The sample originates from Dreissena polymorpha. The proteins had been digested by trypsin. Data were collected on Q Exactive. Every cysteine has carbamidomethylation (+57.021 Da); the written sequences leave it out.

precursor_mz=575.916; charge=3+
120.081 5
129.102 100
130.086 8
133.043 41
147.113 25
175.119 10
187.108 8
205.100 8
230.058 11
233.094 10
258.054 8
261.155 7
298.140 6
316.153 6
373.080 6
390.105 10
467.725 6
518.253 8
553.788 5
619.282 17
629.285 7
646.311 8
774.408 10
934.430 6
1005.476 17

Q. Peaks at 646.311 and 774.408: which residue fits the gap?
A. A gap of 128.097 fits lysine (K), residue mass 128.095.

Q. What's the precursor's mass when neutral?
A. First m/z − 1.00728, then × 3: 1724.726 Da.

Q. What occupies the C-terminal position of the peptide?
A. Lysine, K.

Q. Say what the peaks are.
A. 147.113: y_1+ +K, 261.155: y_2+ +N, 518.253: y_4+ +EQ, 646.311: y_5+ +Q, 774.408: y_6+ +K, 934.430: y_7+ +C, 467.725: y_7++, 1005.476: y_8+ +A, 619.282: y_10++ +TM, 390.105: b_3+ +CND, 129.102: y_1-H2O+, 130.086: y_1-NH3+, 629.285: y_5-NH3+, 258.054: b_2-NH3+, 373.080: b_3-NH3+, 133.043: a_1+, 205.100: internal TM-CO, 233.094: internal TM

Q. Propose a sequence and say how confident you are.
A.
* CNDVTMACKQEQNK (99%)

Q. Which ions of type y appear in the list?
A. y1, y2, y4, y5, y6, y7, y8 and y10.

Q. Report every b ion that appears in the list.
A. b3.

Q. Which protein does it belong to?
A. Uncharacterized protein (DPMN_152533, A0A9D4FJQ2), residues 173 to 186 (shared; other genes: 2).

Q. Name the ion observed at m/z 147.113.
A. The signal at m/z 147.113 corresponds to y_1+, namely the last residue (K), charge 1+.